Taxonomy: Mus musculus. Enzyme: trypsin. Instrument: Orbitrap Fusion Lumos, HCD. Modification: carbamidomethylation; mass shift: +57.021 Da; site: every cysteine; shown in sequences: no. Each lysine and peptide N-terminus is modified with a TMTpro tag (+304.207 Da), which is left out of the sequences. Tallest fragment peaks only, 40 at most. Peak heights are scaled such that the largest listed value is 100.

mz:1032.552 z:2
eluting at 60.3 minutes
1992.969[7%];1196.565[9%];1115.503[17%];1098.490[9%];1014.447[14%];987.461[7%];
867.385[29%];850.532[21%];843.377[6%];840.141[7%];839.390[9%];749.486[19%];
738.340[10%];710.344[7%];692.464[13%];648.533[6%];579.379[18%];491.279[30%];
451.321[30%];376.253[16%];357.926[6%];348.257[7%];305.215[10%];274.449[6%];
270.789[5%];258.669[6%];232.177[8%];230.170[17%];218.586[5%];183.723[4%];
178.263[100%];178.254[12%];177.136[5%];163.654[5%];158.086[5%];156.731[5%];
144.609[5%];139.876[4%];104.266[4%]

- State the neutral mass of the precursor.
  The m/z less the proton mass (1.00728), all multiplied by 2, is 2063.089 Da.

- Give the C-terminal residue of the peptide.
  Lysine, written K.

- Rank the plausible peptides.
  ADSCEFTVTGLQK - 99%

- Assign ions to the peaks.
  intact tag 305.215
a1 348.257
b1 376.253
y1 451.321
b2 491.279
y2 579.379
y3 692.464
a4 710.344
b4 738.340
y4 749.486
a5 839.390
y5 850.532
b5 867.385
b6 1014.447
b7 1115.503
b8-H2O 1196.565